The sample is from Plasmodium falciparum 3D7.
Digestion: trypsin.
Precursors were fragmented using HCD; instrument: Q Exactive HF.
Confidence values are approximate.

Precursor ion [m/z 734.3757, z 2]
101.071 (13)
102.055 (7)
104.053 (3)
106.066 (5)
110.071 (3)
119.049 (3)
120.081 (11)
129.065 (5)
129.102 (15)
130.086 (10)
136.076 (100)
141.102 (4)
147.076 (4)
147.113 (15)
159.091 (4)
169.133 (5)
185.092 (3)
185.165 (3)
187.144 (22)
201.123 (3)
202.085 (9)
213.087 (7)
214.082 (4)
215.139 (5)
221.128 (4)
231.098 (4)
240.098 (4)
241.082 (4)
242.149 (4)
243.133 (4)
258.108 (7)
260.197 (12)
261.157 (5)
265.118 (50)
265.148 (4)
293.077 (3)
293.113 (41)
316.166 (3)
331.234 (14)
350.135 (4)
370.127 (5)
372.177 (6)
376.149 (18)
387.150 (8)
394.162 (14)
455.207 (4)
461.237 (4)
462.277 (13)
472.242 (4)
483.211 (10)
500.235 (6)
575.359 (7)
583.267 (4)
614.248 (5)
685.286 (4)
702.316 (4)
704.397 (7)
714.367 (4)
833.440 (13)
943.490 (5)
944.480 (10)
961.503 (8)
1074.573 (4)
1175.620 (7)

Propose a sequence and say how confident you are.
YETLQEELMALK
Match probability: 99%

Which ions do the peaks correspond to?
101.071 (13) immonium Q
102.055 (7) immonium E
104.053 (3) immonium M
106.066 (5) ?
110.071 (3) ?
119.049 (3) ?
120.081 (11) ?
129.065 (5) ?
129.102 (15) y(1)-18
130.086 (10) y(1)-17
136.076 (100) immonium Y
141.102 (4) ?
147.076 (4) ?
147.113 (15) y(1)
159.091 (4) ?
169.133 (5) ?
185.092 (3) ?
185.165 (3) ?
187.144 (22) int. TL-28
201.123 (3) ?
202.085 (9) ?
213.087 (7) int. ET-18
214.082 (4) ?
215.139 (5) int. TL
221.128 (4) ?
231.098 (4) int. ET
240.098 (4) int. QE-18
241.082 (4) ?
242.149 (4) int. LQ
243.133 (4) int. EL
258.108 (7) int. QE
260.197 (12) y(2)
261.157 (5) ?
265.118 (50) a(2)
265.148 (4) ?
293.077 (3) ?
293.113 (41) b(2)
316.166 (3) int. LMA
331.234 (14) y(3)
350.135 (4) ?
370.127 (5) ?
372.177 (6) int. EEL
376.149 (18) b(3)-18
387.150 (8) int. QEE
394.162 (14) b(3)
455.207 (4) ?
461.237 (4) ?
462.277 (13) y(4)
472.242 (4) y(8)-18(2+)
483.211 (10) ?
500.235 (6) int. LQEE
575.359 (7) y(5)
583.267 (4) ?
614.248 (5) ?
685.286 (4) ?
702.316 (4) ?
704.397 (7) y(6)
714.367 (4) ?
833.440 (13) y(7)
943.490 (5) y(8)-18
944.480 (10) y(8)-17
961.503 (8) y(8)
1074.573 (4) y(9)
1175.620 (7) y(10)

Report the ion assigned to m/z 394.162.
m/z 394.162 is identified as b(3), representing the first 3 residues (YET), charge 1+.

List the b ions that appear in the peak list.
b2 and b3.